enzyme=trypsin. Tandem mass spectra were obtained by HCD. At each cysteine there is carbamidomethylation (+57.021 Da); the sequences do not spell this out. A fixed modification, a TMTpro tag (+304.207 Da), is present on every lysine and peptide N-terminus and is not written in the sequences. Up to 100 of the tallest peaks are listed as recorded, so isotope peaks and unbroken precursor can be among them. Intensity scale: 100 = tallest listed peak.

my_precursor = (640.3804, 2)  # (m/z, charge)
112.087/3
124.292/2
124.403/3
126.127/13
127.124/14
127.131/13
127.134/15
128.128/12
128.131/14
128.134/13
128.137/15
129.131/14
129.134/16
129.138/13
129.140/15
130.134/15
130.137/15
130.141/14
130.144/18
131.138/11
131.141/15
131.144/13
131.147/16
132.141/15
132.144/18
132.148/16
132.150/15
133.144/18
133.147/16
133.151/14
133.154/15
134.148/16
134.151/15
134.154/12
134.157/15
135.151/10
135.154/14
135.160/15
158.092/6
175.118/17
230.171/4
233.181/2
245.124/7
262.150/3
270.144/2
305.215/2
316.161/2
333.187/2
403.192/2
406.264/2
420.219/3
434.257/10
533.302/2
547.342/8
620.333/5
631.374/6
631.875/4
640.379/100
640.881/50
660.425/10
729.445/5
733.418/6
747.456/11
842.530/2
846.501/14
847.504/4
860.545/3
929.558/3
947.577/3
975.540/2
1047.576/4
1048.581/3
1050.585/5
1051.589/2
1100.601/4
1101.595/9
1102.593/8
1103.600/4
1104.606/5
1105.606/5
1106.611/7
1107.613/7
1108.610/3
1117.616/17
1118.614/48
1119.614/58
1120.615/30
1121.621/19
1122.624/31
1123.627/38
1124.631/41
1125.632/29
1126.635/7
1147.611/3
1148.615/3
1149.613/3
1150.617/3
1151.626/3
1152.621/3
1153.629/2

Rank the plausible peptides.
EILSLSASR, 99%

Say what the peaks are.
175.12 (y1+), 262.15 (y2+), 333.19 (y3+), 420.22 (y4+), 533.30 (y5+), 620.33 (y6+), 733.42 (y7+), 846.50 (y8+), 434.26 (b1+), 547.34 (b2+), 660.43 (b3+), 747.46 (b4+), 860.55 (b5+), 947.58 (b6+), 158.09 (y1-NH3+), 245.12 (y2-NH3+), 316.16 (y3-NH3+), 403.19 (y4-NH3+), 729.45 (b4-H2O+), 842.53 (b5-H2O+), 929.56 (b6-H2O+), 406.26 (a1+), 631.37 (parent-H2O++), 640.38 (parent++), 112.09 (imm(R-NH3)), 305.22 (tag ion), 126.13 (tag reporter), 127.12 (tag reporter), 127.13 (tag reporter), 127.13 (tag reporter), 128.13 (tag reporter), 128.13 (tag reporter), 128.13 (tag reporter), 128.14 (tag reporter), 129.13 (tag reporter), 129.13 (tag reporter), 129.14 (tag reporter), 129.14 (tag reporter), 130.13 (tag reporter), 130.14 (tag reporter), 130.14 (tag reporter), 130.14 (tag reporter), 131.14 (tag reporter), 131.14 (tag reporter), 131.14 (tag reporter), 131.15 (tag reporter), 132.14 (tag reporter), 132.14 (tag reporter), 132.15 (tag reporter), 132.15 (tag reporter), 133.14 (tag reporter), 133.15 (tag reporter), 133.15 (tag reporter), 133.15 (tag reporter), 134.15 (tag reporter), 134.15 (tag reporter), 134.15 (tag reporter), 134.16 (tag reporter), 135.15 (tag reporter), 135.15 (tag reporter), 135.16 (tag reporter), 631.88 (parent-H2O++ M+1), 640.88 (parent++ M+1), 847.50 (y8+ M+1)

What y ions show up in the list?
y1, y2, y3, y4, y5, y6, y7 and y8.

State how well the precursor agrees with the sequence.
The theoretical value, m/z 640.3807, yields a relative error of -0.4 ppm.

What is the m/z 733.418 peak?
mz=733.418; ion=y7+; description=the last 7 residues (LSLSASR), charge 1+

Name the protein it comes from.
Ras GTPase-activating-like protein IQGAP3 (IQGAP3, Q86VI3), residues 1387 to 1395.